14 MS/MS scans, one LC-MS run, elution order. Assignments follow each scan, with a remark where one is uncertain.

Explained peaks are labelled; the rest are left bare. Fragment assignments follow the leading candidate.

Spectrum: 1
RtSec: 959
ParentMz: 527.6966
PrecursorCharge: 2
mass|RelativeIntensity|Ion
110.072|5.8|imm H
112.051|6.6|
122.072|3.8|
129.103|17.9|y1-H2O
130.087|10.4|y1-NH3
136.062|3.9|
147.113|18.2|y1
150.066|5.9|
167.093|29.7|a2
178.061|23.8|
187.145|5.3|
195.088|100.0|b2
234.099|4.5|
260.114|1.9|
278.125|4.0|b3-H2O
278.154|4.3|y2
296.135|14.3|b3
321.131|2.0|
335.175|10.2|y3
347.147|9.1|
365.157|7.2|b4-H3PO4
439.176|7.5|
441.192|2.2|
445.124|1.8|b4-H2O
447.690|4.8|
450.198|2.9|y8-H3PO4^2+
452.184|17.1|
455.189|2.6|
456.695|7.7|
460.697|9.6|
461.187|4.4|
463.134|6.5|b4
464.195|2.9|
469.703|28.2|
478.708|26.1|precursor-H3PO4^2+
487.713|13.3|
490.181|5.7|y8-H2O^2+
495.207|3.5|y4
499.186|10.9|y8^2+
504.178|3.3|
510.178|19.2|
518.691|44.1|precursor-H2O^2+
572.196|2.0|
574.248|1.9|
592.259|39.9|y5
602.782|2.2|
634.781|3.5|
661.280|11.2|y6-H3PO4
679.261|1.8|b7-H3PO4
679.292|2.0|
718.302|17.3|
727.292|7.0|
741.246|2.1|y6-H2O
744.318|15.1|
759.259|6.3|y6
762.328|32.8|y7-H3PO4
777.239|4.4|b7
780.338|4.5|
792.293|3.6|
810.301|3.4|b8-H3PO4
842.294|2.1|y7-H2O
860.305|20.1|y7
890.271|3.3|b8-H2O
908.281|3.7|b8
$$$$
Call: GHTS(+79.97)PC(+57.02)GMK 99%
Monoisotopic mass: 1053.3773 Da | Error: +1.3 ppm | Share of listed intensity explained: 65% | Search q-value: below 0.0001 | Protein: Sodium-driven chloride bicarbonate exchanger (SLC4A10, Q6U841) | Observed mass: 1053.379 Da

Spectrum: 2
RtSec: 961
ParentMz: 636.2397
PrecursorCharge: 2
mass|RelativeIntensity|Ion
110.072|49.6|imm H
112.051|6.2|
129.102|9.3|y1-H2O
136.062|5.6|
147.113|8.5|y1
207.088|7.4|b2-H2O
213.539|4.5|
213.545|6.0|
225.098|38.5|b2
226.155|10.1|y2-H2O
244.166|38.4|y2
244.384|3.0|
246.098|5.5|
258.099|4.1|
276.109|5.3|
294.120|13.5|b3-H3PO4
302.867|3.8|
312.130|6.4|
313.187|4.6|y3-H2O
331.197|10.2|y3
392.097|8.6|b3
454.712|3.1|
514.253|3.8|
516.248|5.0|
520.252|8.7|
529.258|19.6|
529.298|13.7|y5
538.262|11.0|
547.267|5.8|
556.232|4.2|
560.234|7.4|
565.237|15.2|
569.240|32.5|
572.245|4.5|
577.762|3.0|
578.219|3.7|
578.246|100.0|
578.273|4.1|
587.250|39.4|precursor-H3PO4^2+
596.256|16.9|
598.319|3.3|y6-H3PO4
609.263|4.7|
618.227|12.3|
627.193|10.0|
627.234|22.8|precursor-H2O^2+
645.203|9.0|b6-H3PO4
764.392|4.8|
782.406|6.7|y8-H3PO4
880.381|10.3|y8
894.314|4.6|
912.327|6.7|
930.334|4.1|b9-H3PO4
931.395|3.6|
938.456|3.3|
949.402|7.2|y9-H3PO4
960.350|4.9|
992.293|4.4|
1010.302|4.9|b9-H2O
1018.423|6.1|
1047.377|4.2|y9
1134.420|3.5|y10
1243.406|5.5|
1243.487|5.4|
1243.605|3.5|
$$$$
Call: HSS(+79.97)PSS(+79.97)PTSPK 50% or HSS(+79.97)PSSPTS(+79.97)PK 30% or HSS(+79.97)PSSPT(+79.97)SPK 10% or HSS(+79.97)PS(+79.97)SPTSPK 5%
Positional isomers that this scan does not fully resolve.
Protein: Cyclin-dependent kinase 14 (CDK14, O94921) | Observed mass: 1270.465 Da

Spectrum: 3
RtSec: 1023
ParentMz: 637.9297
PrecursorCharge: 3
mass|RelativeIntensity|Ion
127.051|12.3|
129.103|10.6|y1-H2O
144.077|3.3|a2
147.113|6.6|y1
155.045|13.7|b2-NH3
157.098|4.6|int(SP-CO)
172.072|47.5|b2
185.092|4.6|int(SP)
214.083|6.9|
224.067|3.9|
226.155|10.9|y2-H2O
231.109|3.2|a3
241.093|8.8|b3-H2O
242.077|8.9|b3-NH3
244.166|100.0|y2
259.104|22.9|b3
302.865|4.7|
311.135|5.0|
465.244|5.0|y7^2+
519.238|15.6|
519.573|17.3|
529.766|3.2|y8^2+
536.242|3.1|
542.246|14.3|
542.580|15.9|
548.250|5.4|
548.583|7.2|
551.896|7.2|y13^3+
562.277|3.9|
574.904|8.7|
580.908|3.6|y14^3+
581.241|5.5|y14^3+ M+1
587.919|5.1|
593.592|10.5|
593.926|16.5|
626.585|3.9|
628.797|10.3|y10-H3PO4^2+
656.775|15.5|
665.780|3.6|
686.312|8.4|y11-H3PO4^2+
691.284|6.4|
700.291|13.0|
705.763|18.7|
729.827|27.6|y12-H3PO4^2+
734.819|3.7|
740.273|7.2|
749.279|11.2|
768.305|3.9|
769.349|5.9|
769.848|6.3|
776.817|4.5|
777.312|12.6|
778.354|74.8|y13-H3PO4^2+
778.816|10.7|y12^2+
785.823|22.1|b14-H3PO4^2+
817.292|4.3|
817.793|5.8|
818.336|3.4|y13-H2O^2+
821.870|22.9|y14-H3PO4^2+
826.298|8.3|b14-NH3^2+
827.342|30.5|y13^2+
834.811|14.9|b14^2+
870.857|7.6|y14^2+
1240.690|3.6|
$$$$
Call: GNSPSDES(+79.97)EERERDPK 99%
Monoisotopic mass: 1910.7643 Da | Error: +1.5 ppm | Share of listed intensity explained: 64% | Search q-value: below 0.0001 | Protein: Astrotactin-1 (ASTN1, O14525) | Observed mass: 1910.767 Da

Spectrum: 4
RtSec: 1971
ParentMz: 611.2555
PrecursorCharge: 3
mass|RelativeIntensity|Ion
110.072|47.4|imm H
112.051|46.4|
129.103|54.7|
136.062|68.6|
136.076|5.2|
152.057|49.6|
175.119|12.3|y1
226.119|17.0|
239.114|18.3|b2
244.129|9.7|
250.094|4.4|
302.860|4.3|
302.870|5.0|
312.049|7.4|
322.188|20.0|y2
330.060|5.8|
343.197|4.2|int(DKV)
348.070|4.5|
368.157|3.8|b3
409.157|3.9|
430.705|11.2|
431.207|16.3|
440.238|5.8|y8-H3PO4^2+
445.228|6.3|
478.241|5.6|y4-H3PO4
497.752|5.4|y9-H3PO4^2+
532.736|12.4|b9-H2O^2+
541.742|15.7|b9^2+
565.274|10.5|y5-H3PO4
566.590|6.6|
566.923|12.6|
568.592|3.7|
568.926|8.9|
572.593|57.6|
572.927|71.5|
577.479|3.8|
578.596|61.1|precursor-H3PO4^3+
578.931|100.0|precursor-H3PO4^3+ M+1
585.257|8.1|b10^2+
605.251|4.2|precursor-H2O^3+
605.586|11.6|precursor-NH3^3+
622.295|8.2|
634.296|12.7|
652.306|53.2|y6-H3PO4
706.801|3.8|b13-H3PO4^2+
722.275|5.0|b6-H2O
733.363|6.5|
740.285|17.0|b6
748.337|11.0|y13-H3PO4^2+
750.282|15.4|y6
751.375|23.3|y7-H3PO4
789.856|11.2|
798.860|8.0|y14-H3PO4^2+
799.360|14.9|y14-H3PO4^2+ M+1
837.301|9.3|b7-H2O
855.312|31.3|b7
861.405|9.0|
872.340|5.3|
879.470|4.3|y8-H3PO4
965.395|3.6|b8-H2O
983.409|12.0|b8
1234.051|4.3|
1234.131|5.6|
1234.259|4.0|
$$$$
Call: HTENEEDKVSSSS(+79.97)FR 60% or HTENEEDKVSSS(+79.97)SFR 30% or HTENEEDKVSS(+79.97)SSFR 5%
Positional isomers that this scan does not fully resolve.
Protein: Bifunctional coenzyme A synthase (COASY, Q13057) | Observed mass: 1830.745 Da

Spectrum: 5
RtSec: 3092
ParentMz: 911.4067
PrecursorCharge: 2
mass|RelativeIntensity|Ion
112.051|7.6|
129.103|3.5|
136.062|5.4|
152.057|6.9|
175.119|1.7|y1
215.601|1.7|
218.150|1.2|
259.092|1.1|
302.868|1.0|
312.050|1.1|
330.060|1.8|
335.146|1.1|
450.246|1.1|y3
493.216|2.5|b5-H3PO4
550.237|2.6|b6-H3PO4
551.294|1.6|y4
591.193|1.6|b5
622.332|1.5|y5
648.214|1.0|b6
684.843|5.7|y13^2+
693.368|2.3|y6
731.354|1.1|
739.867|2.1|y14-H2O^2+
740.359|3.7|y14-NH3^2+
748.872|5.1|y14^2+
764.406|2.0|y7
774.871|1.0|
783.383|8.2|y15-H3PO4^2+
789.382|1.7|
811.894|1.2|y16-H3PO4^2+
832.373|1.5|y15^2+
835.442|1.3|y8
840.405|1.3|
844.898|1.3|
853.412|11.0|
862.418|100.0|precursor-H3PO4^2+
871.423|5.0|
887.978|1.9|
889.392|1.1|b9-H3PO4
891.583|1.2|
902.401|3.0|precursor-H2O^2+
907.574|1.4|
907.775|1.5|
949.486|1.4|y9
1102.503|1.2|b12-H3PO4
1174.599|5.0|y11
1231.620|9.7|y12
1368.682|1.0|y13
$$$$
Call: TGS(+79.97)QHGPQNAAAATFQR 99%
Monoisotopic mass: 1820.7955 Da | Error: +1.8 ppm | Share of listed intensity explained: 74% | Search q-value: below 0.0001 | Protein: Catenin delta-2 (CTNND2, Q9UQB3) | Observed mass: 1820.799 Da

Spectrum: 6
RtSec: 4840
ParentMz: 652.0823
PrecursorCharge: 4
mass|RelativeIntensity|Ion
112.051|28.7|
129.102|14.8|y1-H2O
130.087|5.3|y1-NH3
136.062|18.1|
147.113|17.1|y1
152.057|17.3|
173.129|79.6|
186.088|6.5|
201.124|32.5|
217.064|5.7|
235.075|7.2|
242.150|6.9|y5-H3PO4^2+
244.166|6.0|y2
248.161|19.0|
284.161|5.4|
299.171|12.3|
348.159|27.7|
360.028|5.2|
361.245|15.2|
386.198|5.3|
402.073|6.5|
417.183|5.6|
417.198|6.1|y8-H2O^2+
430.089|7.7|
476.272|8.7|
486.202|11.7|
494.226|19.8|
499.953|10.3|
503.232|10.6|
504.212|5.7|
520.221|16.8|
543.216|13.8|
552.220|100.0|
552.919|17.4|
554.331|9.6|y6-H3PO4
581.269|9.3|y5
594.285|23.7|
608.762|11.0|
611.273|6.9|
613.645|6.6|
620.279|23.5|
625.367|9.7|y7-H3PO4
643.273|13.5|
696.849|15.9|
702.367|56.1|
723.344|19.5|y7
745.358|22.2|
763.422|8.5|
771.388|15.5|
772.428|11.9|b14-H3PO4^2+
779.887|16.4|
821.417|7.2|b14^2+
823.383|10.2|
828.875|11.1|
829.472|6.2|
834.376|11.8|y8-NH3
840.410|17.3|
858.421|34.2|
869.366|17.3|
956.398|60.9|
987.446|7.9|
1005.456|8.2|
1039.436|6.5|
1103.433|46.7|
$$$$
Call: ELEKPIQSKPQS(+79.97)PVIQAAAVS(+79.97)PK 65% or ELEKPIQS(+79.97)KPQSPVIQAAAVS(+79.97)PK 25%
Positional isomers that this scan does not fully resolve.
Protein: Brefeldin A-inhibited guanine nucleotide-exchange protein 2 (ARFGEF2, Q9Y6D5) | Observed mass: 2604.300 Da

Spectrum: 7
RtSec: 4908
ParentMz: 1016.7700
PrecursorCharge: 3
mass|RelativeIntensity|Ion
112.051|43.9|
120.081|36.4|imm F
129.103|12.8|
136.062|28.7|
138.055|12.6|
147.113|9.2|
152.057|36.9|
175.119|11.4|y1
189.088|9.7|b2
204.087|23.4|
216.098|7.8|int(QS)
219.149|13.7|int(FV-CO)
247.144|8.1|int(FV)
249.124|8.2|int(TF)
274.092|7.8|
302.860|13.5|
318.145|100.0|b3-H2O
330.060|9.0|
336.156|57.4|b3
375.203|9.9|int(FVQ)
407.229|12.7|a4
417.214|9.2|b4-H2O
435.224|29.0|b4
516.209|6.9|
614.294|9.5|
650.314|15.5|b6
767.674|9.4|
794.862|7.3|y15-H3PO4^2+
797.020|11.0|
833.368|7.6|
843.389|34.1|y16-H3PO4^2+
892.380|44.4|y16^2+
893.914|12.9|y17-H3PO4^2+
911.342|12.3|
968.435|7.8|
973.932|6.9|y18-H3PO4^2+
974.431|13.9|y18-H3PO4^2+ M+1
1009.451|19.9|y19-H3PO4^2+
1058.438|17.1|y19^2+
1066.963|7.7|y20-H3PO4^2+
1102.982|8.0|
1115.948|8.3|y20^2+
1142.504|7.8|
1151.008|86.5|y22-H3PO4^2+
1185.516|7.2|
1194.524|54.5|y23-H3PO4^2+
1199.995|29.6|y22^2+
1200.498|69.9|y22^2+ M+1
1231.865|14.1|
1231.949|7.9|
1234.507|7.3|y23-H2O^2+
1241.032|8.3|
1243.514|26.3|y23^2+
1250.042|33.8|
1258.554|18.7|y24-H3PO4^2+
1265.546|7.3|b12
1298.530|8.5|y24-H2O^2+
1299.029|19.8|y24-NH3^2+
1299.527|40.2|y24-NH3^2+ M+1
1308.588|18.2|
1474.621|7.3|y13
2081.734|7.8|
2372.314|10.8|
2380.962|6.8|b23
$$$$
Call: STFVQSPADAC(+57.02)TPPDTSSASEDEGS(+79.97)LRR 25% or STFVQSPADAC(+57.02)TPPDTSSAS(+79.97)EDEGSLRR 25% or STFVQSPADAC(+57.02)TPPDTSS(+79.97)ASEDEGSLRR 25% or STFVQSPADAC(+57.02)TPPDTS(+79.97)SASEDEGSLRR 20%
Positional isomers that this scan does not fully resolve.
Protein: Disco-interacting protein 2 homolog B (DIP2B, Q9P265) | Observed mass: 3047.288 Da

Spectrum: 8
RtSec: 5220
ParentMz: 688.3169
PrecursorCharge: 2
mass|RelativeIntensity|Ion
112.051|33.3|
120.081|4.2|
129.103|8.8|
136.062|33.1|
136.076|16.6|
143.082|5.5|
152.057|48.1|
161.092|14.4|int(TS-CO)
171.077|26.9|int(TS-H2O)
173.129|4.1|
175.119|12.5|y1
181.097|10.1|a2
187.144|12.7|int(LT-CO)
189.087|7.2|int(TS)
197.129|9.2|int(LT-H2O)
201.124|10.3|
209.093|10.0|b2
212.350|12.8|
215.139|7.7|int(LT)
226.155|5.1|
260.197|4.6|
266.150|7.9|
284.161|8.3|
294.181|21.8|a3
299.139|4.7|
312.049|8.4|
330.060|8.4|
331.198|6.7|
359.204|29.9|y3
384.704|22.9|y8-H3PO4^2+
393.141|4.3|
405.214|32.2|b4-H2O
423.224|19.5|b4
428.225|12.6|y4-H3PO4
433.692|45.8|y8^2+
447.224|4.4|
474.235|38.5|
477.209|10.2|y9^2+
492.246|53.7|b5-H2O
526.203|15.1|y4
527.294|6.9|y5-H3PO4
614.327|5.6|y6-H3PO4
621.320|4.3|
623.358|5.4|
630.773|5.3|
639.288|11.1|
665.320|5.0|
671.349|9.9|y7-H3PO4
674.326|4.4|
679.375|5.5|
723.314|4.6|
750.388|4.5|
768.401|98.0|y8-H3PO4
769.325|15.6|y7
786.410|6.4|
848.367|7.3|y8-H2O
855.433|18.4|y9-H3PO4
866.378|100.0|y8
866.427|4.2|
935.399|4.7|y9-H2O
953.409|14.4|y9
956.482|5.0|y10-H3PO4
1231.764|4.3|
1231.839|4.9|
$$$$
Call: (-17.03)-QPLTSPGSVS(+79.97)PSR 98%
Monoisotopic mass: 1374.6181 Da | Error: +0.9 ppm | Share of listed intensity explained: 65% | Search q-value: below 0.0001 | Protein: Dematin (DMTN, Q08495) | Observed mass: 1374.619 Da

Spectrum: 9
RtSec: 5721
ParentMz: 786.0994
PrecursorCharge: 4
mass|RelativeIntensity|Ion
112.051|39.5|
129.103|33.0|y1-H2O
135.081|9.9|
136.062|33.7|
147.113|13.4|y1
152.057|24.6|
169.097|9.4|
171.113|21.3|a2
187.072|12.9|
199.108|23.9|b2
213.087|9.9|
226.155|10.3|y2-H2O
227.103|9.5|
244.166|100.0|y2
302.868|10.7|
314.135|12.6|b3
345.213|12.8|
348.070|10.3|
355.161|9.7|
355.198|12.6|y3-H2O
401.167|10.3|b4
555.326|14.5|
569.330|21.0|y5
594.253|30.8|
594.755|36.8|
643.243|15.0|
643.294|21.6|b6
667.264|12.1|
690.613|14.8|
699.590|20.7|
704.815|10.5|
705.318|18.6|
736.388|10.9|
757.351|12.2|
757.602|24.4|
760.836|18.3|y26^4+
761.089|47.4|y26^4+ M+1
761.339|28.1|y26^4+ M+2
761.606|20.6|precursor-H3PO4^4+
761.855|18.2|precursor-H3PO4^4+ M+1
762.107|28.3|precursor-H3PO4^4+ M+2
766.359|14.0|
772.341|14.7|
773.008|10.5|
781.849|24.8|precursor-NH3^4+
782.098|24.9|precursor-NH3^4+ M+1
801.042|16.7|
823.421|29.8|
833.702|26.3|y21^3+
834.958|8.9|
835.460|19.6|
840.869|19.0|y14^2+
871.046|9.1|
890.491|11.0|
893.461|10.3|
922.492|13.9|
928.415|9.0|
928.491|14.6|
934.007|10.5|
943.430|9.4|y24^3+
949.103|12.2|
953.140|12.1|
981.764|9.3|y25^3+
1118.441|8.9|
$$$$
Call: TPDSLEPS(+79.97)PLKESPC(+57.02)RDSLESS(+79.97)PVEPK 20% or TPDSLEPSPLKES(+79.97)PC(+57.02)RDSLESS(+79.97)PVEPK 15% or TPDSLEPS(+79.97)PLKESPC(+57.02)RDSLES(+79.97)SPVEPK 15% or TPDSLEPSPLKES(+79.97)PC(+57.02)RDSLES(+79.97)SPVEPK 10%
Positional isomers that this scan does not fully resolve.
Observed mass: 3140.368 Da

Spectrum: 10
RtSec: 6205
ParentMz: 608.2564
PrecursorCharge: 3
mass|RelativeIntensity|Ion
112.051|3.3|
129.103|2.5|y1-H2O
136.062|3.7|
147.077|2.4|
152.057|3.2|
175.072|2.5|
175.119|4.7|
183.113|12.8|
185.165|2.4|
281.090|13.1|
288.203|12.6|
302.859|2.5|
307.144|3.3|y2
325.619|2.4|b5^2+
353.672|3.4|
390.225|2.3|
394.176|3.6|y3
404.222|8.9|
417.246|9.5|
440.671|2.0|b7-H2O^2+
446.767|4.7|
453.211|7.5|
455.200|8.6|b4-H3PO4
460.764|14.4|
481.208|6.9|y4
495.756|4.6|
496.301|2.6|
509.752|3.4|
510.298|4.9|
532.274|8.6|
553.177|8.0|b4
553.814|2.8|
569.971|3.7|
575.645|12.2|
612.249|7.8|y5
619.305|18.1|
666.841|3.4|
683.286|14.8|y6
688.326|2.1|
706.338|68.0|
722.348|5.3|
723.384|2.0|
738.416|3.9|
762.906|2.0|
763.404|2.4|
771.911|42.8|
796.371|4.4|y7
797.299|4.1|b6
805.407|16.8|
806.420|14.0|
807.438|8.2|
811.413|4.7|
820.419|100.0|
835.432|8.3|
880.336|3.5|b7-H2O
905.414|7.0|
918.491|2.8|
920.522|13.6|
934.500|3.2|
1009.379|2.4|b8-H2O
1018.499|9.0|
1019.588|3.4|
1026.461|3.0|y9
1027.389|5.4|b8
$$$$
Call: RDS(+79.97)NPFTEIAMSSC(+57.02)K 90%
Monoisotopic mass: 1821.7427 Da | Error: +2.6 ppm | Share of listed intensity explained: 14% | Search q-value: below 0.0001 | Protein: Small conductance calcium-activated potassium channel protein 3 (KCNN3, Q9UGI6) | Observed mass: 1821.747 Da

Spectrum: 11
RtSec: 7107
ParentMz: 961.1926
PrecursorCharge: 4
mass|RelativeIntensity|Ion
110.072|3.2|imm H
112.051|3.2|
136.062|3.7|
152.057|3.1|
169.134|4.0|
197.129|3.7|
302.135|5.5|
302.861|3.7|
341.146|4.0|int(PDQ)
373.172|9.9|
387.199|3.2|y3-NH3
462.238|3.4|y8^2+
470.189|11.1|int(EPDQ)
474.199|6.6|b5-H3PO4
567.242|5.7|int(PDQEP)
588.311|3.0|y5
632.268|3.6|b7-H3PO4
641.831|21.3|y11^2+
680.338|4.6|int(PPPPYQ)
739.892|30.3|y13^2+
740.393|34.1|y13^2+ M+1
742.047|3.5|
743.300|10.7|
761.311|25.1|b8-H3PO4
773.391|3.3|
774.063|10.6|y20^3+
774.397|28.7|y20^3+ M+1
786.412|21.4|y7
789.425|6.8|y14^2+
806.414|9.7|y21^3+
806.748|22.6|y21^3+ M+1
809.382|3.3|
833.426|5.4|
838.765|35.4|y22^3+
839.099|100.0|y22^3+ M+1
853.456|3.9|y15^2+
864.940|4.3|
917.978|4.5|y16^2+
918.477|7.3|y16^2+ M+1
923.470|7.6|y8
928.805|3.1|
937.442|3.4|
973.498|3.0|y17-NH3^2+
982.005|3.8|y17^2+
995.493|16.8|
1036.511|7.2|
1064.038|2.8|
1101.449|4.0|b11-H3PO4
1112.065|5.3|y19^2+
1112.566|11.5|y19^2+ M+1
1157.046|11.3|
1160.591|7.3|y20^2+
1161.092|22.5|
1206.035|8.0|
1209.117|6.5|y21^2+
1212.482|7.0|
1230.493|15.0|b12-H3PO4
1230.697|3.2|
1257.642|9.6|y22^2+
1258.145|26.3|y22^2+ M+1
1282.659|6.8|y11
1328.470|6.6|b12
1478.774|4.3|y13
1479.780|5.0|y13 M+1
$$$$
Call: AS(+79.97)FGEGTEPDQEPPPPYQEQVPVPVYHPTPSQTR 80% or ASFGEGT(+79.97)EPDQEPPPPYQEQVPVPVYHPTPSQTR 20%
Positional isomers that this scan does not fully resolve.
Protein: RING finger protein 11 (RNF11, Q9Y3C5) | Observed mass: 3840.741 Da

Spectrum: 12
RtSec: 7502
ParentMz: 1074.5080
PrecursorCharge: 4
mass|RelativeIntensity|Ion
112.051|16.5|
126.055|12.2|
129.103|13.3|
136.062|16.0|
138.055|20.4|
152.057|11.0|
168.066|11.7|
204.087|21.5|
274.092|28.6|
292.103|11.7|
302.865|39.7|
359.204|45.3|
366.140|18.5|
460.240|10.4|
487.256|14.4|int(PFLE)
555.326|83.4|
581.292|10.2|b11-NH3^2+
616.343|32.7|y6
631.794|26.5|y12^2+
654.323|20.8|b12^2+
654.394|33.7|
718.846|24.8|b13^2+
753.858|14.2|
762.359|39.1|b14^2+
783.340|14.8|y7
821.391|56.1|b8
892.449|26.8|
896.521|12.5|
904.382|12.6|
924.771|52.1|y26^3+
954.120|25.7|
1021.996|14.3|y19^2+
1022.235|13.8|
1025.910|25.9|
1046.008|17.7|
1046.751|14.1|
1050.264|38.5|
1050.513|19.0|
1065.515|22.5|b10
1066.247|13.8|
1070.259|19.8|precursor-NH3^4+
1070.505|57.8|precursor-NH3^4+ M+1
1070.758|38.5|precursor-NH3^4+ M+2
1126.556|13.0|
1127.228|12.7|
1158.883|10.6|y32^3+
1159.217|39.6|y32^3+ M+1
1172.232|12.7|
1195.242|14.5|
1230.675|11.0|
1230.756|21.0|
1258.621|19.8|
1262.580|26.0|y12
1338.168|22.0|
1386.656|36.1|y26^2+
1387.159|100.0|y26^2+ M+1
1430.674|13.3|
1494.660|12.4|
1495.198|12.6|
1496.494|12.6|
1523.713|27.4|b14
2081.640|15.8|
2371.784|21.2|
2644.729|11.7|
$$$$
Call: NPGSTNHIPFLEESPC(+57.02)GSQISSEHSVIKPPLGDS(+79.97)PGSLSR 60%
Observed mass: 4294.003 Da

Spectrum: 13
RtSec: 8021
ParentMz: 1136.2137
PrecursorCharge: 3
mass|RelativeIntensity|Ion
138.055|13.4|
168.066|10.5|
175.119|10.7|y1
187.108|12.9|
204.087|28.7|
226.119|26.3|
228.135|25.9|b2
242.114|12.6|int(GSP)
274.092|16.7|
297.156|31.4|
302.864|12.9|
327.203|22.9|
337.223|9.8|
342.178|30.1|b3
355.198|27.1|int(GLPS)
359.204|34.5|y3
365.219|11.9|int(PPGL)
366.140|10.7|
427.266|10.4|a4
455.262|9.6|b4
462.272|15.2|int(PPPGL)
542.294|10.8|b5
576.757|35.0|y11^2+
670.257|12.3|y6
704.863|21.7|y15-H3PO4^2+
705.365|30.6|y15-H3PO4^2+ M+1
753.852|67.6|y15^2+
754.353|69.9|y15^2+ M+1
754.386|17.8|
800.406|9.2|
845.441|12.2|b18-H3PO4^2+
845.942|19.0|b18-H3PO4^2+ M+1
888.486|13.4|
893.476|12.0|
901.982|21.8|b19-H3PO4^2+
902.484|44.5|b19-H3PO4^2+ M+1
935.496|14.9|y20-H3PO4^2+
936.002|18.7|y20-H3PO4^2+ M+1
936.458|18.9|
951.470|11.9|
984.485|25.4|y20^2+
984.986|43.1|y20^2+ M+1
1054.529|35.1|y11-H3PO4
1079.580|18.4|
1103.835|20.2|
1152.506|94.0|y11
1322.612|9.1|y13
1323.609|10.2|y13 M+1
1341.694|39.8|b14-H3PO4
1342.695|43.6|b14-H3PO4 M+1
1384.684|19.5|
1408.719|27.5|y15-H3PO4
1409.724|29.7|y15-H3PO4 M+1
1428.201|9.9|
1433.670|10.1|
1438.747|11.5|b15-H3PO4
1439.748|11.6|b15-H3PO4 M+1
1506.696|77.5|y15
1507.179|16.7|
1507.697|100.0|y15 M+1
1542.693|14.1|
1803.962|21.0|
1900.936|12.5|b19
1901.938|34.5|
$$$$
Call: LNNLSPAPHLAS(+79.97)GSPPPGLPSGLPSGLQSGS(+79.97)PSR 20% or LNNLSPAPHLAS(+79.97)GSPPPGLPSGLPSGLQS(+79.97)GSPSR 20% or LNNLSPAPHLASGS(+79.97)PPPGLPSGLPSGLQSGS(+79.97)PSR 15% or LNNLSPAPHLASGS(+79.97)PPPGLPSGLPSGLQS(+79.97)GSPSR 15%
Positional isomers that this scan does not fully resolve.
Observed mass: 3405.619 Da

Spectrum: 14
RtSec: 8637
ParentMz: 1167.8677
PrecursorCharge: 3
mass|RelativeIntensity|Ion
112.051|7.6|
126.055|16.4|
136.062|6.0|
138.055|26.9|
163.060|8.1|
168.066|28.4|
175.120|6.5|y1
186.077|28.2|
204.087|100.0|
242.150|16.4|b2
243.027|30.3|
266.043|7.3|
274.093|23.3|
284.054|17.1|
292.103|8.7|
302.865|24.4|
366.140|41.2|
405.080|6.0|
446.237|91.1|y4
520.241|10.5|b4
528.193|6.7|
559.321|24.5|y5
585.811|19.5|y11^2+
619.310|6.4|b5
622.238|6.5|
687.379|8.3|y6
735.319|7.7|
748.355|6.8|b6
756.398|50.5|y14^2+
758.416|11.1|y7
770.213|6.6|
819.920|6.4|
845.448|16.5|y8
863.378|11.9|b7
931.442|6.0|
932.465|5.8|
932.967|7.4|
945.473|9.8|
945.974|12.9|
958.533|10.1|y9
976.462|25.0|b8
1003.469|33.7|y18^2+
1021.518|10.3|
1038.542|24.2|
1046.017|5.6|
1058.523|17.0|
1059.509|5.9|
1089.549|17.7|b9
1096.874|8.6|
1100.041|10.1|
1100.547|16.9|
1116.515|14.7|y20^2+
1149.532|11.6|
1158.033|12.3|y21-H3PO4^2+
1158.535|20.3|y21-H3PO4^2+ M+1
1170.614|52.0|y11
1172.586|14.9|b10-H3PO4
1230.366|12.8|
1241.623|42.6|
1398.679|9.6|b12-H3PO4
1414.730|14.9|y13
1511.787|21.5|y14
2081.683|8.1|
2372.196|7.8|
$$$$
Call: LQYDVEDIIT(+79.97)PEPETS(+79.97)PPFPDLSAQLPSSR 85% or LQYDVEDIIT(+79.97)PEPET(+79.97)SPPFPDLSAQLPSSR 15%
Positional isomers that this scan does not fully resolve.
Monoisotopic mass: 3500.5677 Da | Error: +3.9 ppm | Share of listed intensity explained: 45% | Protein: Syntaxin-binding protein 5-like (STXBP5L, Q9Y2K9) | Observed mass: 3500.581 Da

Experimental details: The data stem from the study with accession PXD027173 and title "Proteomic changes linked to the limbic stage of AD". The sample is from Homo sapiens. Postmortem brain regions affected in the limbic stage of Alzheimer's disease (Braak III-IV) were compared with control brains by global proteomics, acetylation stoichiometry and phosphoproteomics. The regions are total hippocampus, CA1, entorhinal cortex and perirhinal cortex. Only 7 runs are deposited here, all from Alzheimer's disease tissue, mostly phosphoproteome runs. Proteolysis: trypsin. These are HCD spectra acquired on Q Exactive HF.